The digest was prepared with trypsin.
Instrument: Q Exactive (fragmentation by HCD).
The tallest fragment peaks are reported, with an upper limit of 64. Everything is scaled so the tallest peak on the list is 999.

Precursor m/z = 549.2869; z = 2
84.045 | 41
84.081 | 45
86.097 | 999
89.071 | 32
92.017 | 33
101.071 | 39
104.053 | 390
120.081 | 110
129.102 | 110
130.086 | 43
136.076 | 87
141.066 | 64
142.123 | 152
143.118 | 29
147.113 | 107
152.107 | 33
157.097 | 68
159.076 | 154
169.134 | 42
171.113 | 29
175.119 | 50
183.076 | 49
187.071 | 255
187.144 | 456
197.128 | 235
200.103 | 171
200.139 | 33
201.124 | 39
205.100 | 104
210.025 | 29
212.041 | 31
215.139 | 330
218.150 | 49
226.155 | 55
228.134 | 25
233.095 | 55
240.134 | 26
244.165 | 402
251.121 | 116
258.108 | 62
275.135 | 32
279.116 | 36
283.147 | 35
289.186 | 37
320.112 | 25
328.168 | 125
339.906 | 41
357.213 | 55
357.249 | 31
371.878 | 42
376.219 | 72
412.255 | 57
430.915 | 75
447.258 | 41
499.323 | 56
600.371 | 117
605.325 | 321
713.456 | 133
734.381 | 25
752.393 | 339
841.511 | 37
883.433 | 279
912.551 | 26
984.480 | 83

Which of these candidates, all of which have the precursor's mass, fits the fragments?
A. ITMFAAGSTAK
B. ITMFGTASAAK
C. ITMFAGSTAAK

B, which is ITMFGTASAAK.

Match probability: 99%
Assignments:
y1 147.113
y2 218.150
y3 289.186
y4 376.219
y5 447.258
y7 605.325
y8 752.393
y9 883.433
y10 984.480
b2 215.139
y1-H2O 129.102
y1-NH3 130.086
y2-H2O 200.139
y2-NH3 201.124
y8-H2O 734.381
b2-H2O 197.128
b3-H2O 328.168
a2 187.144
int. GT-H2O 141.066
int. GT 159.076
int. TM-CO 205.100
int. TM 233.095
int. MF-CO 251.121
int. MF 279.116
Imm-K-NH3 84.081
Imm-L/I 86.097
Imm-M 104.053
Imm-F 120.081